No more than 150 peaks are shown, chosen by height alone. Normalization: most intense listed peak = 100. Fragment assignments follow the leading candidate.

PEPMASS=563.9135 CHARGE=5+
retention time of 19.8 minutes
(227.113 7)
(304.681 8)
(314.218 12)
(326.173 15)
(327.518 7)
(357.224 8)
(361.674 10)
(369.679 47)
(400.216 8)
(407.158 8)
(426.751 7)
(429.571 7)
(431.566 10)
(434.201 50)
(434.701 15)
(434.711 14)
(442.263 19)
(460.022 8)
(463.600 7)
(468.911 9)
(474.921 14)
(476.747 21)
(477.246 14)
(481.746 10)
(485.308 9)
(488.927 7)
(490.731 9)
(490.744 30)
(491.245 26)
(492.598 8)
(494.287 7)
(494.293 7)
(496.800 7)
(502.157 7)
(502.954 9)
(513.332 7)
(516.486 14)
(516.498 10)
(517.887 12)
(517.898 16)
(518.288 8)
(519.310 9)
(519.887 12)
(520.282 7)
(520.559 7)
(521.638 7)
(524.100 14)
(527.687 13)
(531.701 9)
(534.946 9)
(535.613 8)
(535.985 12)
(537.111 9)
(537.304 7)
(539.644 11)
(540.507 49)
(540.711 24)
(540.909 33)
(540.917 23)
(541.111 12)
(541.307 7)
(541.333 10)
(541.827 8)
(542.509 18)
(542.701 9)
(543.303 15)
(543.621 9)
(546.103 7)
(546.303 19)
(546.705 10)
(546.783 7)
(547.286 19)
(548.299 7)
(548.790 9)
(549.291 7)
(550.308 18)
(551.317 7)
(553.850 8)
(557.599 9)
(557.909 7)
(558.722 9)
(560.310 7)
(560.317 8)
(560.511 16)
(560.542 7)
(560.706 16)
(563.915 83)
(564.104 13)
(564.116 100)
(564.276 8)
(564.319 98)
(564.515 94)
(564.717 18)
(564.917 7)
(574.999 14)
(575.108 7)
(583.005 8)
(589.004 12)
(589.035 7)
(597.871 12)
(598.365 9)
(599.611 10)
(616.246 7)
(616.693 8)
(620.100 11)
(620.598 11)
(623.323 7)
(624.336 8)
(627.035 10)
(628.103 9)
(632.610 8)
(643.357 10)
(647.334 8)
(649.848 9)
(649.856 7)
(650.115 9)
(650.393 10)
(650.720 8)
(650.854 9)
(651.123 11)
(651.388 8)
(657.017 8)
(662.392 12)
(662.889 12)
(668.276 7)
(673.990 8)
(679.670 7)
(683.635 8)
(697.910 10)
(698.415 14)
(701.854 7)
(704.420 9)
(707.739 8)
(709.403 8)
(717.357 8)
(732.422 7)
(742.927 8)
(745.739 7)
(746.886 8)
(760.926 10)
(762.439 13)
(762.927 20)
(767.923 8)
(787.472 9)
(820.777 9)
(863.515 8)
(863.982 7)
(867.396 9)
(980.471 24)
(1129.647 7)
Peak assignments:
mz,ion
426.751,y7²⁺
541.333,y9²⁺
597.871,y10²⁺
662.392,y11²⁺
697.910,y12²⁺
762.439,y13²⁺
574.999,y15³⁺
650.393,y17³⁺
357.224,b3
494.287,b4
623.323,b5
369.679,b6²⁺
867.396,b7
434.201,b7²⁺
980.471,b8
490.744,b8²⁺
547.286,b9²⁺
431.566,b11³⁺
746.886,b13²⁺
560.317,p-H2O⁵⁺
560.511,p-NH3⁵⁺
563.915,p⁵⁺
400.216,AKEA internal
442.263,LAKE internal
434.701,b7²⁺ iso1
491.245,b8²⁺ iso1
564.116,p⁵⁺ iso1
564.319,p⁵⁺ iso2
564.515,p⁵⁺ iso3
662.889,y11²⁺ iso1
698.415,y12²⁺ iso1
Peptide: SIRHEDELLAKEAELTKVREKHLA [90%]
Molecular formula: C122H207N37O39 | Calculated mass: 2814.5352 Da | Precursor error: -1.4 ppm | Bond coverage: 13 of 23 | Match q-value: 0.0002 | Taxon: Mus musculus | Precursor neutral mass: 2814.531 Da | Stretches of unproven order: S1-R3, A10-K11, T16-K17, V18-A24

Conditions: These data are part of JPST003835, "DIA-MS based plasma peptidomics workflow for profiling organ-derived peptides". Sample: Mus musculus. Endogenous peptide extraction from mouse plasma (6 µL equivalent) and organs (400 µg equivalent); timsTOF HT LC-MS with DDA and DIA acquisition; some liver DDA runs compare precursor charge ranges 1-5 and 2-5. Sample conditions: material: kidney; extract: endogenous peptide extract. The peptides went into the measurement without being digested by a protease. Acquired on timsTOF HT.